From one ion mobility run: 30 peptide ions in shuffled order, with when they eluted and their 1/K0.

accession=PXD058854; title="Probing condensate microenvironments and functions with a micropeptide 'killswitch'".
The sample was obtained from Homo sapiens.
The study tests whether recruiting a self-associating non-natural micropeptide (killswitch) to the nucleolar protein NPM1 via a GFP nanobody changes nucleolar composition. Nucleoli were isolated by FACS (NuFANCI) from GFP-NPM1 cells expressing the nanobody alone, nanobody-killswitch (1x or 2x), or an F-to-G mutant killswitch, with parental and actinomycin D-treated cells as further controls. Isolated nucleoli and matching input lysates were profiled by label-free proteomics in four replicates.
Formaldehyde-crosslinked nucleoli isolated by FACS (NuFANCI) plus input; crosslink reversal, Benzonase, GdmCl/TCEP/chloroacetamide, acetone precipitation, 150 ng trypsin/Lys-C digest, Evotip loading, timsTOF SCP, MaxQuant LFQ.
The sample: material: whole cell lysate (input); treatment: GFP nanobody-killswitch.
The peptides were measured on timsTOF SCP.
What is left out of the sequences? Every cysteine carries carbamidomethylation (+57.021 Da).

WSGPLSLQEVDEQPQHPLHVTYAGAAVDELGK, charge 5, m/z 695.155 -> 1/K0 0.981, RT 41.5 min
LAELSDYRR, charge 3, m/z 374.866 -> 1/K0 0.702, RT 19.0 min
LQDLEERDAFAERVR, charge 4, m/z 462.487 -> 1/K0 0.796, RT 26.1 min
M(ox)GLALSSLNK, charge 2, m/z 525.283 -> 1/K0 0.853, RT 34.6 min
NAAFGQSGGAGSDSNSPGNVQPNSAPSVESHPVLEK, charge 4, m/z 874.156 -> 1/K0 1.067, RT 28.8 min
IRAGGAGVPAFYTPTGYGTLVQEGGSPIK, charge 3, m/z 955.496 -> 1/K0 1.019, RT 44.1 min
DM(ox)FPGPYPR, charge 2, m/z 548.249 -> 1/K0 0.853, RT 27.0 min
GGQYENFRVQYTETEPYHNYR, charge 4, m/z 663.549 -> 1/K0 0.916, RT 29.1 min
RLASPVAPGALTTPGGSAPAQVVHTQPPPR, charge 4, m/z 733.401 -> 1/K0 1.030, RT 33.5 min
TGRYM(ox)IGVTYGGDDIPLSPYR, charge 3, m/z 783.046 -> 1/K0 0.929, RT 40.4 min
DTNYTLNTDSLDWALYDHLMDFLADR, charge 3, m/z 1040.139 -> 1/K0 1.087, RT 63.7 min
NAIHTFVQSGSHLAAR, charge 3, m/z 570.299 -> 1/K0 0.863, RT 26.3 min
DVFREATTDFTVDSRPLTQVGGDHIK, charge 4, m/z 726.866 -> 1/K0 0.944, RT 41.3 min
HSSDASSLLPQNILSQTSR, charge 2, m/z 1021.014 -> 1/K0 1.197, RT 40.5 min
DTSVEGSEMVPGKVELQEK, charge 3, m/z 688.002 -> 1/K0 0.970, RT 30.3 min
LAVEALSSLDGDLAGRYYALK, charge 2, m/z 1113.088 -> 1/K0 1.333, RT 49.4 min
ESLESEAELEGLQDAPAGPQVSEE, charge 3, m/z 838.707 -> 1/K0 1.002, RT 40.9 min
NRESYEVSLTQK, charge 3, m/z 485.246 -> 1/K0 0.765, RT 19.7 min
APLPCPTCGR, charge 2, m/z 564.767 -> 1/K0 0.874, RT 20.8 min
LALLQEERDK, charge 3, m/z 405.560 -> 1/K0 0.726, RT 23.9 min
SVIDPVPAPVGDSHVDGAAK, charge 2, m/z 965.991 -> 1/K0 1.133, RT 31.4 min
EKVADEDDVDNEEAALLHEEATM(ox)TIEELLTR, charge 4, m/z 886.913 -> 1/K0 0.926, RT 60.9 min
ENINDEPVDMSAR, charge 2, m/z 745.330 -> 1/K0 0.997, RT 23.5 min
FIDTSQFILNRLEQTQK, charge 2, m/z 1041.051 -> 1/K0 1.328, RT 46.6 min
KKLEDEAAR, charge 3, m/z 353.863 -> 1/K0 0.714, RT 11.1 min
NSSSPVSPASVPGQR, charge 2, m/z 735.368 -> 1/K0 0.992, RT 19.9 min
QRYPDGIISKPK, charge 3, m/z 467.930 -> 1/K0 0.789, RT 17.9 min
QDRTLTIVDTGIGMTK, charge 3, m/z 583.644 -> 1/K0 0.900, RT 36.8 min
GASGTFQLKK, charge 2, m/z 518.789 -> 1/K0 0.868, RT 16.2 min
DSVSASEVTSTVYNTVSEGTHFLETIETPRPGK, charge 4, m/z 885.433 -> 1/K0 1.054, RT 62.7 min